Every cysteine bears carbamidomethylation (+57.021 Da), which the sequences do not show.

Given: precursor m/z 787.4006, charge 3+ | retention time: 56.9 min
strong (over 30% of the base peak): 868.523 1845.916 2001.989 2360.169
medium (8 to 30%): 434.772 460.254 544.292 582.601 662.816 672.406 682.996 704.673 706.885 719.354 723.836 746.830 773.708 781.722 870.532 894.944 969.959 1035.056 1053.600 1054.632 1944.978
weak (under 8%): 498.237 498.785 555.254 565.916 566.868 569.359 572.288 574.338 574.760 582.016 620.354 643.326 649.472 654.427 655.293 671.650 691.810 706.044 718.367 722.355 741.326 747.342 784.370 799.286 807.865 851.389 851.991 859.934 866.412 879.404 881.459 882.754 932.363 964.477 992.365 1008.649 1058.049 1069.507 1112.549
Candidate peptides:
1. MNLGVGAYRDDN[+0.9840]GQPVVLDAVR - fairly high
Molecular formula: C100H162N30O34S; Calculated monoisotopic mass: 2359.1590 Da; Intensity explained: 56%; Cleavages seen: 10 of 21; Residues whose order the peaks leave open: M1-N2, Y8-N12, G13-Q14, P15-V16, V17-L18, D19-R22
Assigned peaks: y8++ 434.772, y4 460.254, b5-NH3 498.237, a6 544.292, b6-NH3 555.254, b6 572.288, b7 643.326, y6 672.406, b14++ 746.830, p-NH3+++ 781.722, y8 868.523, y16++ 894.944, y18-NH3++ 964.477, y10 1053.600, y20++ 1058.049, y17 1845.916, y18 1944.978, y19 2001.989, p 2360.169

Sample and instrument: Protein cleavage by trypsin. For these measurements the instrument was Q Exactive.